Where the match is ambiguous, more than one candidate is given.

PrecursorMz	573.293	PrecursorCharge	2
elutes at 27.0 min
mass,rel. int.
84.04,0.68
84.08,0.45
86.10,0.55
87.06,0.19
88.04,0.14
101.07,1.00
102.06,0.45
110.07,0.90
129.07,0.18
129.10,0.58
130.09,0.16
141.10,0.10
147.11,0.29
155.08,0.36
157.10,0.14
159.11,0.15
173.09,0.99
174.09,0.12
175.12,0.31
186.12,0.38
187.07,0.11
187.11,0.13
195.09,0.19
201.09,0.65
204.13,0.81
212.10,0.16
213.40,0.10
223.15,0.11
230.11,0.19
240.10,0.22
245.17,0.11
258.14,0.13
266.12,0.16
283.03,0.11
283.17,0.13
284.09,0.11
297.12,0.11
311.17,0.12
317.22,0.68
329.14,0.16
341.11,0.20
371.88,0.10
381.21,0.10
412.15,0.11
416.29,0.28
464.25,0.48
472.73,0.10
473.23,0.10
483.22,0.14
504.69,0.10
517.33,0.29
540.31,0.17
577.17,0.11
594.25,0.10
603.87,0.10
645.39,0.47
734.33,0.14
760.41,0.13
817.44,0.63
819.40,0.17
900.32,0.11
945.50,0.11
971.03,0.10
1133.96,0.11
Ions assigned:
147.11: y1
204.13: y2
317.22: y3
416.29: y4
517.33: y5
645.39: y7
760.41: y8
817.44: y9
945.50: y10
201.09: b2
329.14: b3
129.10: y1-H2O
130.09: y1-NH3
186.12: y2-H2O
187.11: y2-NH3
464.25: y10-H2O(2+)
173.09: a2
212.10: int GAT-H2O
230.11: int GAT
84.04: Imm-E-H2O
84.08: Imm-K-NH3
86.10: Imm-L/I
88.04: Imm-D
101.07: Imm-Q
102.06: Imm-E
Suggested sequence: AEQGDGATVLGK
Confidence in the match: 99%
Modifications: none; Bond coverage: 9 of 11

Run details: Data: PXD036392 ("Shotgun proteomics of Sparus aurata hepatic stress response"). Sample: Sparus aurata. Digestion was done with trypsin. Analysis was carried out on Q Exactive.